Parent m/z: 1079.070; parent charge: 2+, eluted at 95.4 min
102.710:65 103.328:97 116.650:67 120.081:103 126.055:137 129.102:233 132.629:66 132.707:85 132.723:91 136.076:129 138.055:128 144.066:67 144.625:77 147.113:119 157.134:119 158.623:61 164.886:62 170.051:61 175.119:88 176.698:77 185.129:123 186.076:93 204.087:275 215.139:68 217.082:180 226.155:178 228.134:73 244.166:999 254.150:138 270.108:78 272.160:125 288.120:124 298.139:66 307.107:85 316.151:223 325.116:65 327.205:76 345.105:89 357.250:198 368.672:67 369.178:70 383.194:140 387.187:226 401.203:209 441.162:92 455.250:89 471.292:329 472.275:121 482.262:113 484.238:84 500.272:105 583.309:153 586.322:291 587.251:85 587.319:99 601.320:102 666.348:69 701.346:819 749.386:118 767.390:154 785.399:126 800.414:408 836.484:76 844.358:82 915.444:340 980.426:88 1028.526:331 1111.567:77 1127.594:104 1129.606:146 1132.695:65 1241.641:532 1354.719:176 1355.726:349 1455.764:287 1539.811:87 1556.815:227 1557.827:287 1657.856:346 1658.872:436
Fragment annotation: y1 +K 147.113, y2 +P 244.166, y4 +VT[+27.9949] 472.275, y6 +ND 701.346, y7 +V 800.414, y8 +D 915.444, y9 +L 1028.526, y10 +V 1127.594, y11 +N 1241.641, y12 +I 1354.719, y13 +T 1455.764, y14 +T 1556.815, y15 +T 1657.856, b2 +LA 185.129, b3 +S 272.160, b4 +E 401.203, b5 +V 500.272, b6 +T 601.320, b11 1129.606, y1-H2O 129.102, y2-H2O 226.155, y4-NH3 455.250, b3-H2O 254.150, b4-H2O 383.194, b5-H2O 482.262, b6-H2O 583.309, b8-H2O 785.399, a2 157.134, TI internal 215.139, SE internal 217.082, IN internal 228.134, ASE-H2O internal 270.108, ASE internal 288.120, SEV-H2O internal 298.139, SEV internal 316.151, INV internal 327.205, ASEV internal 387.187, y14 13C 1557.827, y15 13C 1658.872
Hits:
1) LASEVTTTINVLDVNDVT[+27.9949]PK [85%]
2) something else [15%]
Modified residues: formylation on T18; Chemical formula: C93H157N23O35; Matched intensity: 66%; Source protein: Protocadherin fat-like protein (L7VWL0); Species: Stylophora pistillata

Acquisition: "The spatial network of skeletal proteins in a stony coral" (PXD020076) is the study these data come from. The sample is from Stylophora pistillata. Sample details: material: skeleton (cleaned skeletal powder); treatment: BS3 cross-linking; extract: EDTA-soluble skeletal organic matrix. Protein cleavage by trypsin. Which instrument? Q Exactive HF.